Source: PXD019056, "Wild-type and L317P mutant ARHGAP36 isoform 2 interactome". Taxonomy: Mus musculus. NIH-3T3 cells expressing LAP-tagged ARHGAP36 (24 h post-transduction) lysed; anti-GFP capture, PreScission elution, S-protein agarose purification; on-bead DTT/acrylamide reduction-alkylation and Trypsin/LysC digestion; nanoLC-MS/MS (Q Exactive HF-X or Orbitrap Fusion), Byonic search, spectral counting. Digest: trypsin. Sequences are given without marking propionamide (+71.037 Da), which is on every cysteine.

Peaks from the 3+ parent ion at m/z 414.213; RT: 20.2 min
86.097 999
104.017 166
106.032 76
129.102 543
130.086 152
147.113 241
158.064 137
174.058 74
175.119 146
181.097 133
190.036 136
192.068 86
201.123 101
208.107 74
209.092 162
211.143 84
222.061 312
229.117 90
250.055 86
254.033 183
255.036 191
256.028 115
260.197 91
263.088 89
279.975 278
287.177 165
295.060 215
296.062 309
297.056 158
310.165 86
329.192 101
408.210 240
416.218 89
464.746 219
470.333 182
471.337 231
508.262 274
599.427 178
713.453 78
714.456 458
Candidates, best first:
* QPSPEELRER, confident
Mods: none
Chemical formula: C51H85N17O19
Explained intensity: 32%
Bond coverage: 5 of 9
Protein: Protein PRRC2C (Prrc2c, Q3TLH4)
Measured neutral mass: 1239.617 Da
Residues whose order the peaks leave open: Q1-P2, L7-E9
Labelled peaks:
86.097 999 "imm(L/I)"
104.017 166 "unknown"
106.032 76 "unknown"
129.102 543 "unknown"
130.086 152 "unknown"
147.113 241 "unknown"
158.064 137 "unknown"
174.058 74 "unknown"
175.119 146 "y1"
181.097 133 "unknown"
190.036 136 "unknown"
192.068 86 "unknown"
201.123 101 "unknown"
208.107 74 "b2-H2O"
209.092 162 "b2-NH3"
211.143 84 "unknown"
222.061 312 "unknown"
229.117 90 "unknown"
250.055 86 "unknown"
254.033 183 "unknown"
255.036 191 "unknown"
256.028 115 "unknown"
260.197 91 "unknown"
263.088 89 "unknown"
279.975 278 "unknown"
287.177 165 "y4(2+)"
295.060 215 "unknown"
296.062 309 "unknown"
297.056 158 "unknown"
310.165 86 "y7(3+)"
329.192 101 "unknown"
408.210 240 "precursor-H2O(3+)"
416.218 89 "y6(2+)"
464.746 219 "y7(2+)"
470.333 182 "unknown"
471.337 231 "unknown"
508.262 274 "y8(2+)"
599.427 178 "unknown"
713.453 78 "unknown"
714.456 458 "unknown"